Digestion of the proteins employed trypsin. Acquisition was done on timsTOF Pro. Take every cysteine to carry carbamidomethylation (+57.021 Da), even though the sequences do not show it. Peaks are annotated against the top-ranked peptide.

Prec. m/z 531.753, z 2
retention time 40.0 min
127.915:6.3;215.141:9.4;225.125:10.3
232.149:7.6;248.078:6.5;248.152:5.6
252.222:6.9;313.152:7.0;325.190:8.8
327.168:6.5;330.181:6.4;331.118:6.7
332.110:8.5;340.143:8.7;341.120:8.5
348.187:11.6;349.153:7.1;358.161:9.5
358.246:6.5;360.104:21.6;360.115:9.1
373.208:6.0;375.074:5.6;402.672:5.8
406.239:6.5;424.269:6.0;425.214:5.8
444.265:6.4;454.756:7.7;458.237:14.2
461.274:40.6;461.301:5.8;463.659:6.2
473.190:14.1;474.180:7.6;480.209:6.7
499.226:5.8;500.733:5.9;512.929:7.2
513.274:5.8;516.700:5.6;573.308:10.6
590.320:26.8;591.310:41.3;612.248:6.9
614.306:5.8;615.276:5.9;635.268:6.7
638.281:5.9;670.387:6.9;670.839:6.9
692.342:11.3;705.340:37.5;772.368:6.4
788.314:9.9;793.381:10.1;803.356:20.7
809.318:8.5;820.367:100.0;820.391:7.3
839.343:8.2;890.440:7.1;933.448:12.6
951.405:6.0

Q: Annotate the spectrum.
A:
ion	m/z
y3	348.187
y4	461.274
y5	590.320
y6	705.340
y7	820.367
y8	933.448
b3	358.161
b4	473.190
y3-H2O	330.181
b2-H2O	225.125
a2	215.141
int. DDE	360.104

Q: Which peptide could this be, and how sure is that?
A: EIDDELNSK (very high, 99%)

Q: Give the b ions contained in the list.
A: b3 and b4.

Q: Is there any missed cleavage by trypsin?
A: No missed cleavages.

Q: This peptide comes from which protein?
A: Lon protease homolog, mitochondrial (pim1, Q09769), residues 785 to 793.